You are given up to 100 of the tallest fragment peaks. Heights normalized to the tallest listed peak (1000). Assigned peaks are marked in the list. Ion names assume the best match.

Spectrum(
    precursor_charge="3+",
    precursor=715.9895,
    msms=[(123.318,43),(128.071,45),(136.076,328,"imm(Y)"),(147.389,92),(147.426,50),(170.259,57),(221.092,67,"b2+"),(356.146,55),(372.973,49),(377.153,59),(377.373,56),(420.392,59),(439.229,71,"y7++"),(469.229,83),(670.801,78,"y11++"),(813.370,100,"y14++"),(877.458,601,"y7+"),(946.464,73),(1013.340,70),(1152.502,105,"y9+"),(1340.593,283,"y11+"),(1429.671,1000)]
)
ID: YGSNVDGISTC(cam)DPEQYGKR (prob. 0.90)
PTMs: carbamidomethylation on C11 | Theoretical neutral mass: 2144.9433 Da | Share of listed intensity explained: 48% | Stretches of unproven order: Y1-G2, S3-V5, D6-I8, S9-T10, C11-D12, P13-R19

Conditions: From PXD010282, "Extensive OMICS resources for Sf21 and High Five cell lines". Species in the dataset: Spodoptera frugiperda and Trichoplusia ni. The sample: strain: High Five; material: cells; extract: tryptic peptides, high pH reversed-phase prefractionated; method: MaxQuant Andromeda peak list, HCD FTMS. Protein digestion was performed with trypsin. Peaks come from MaxQuant's processed lists, in which most multiply charged fragments are given as 1+.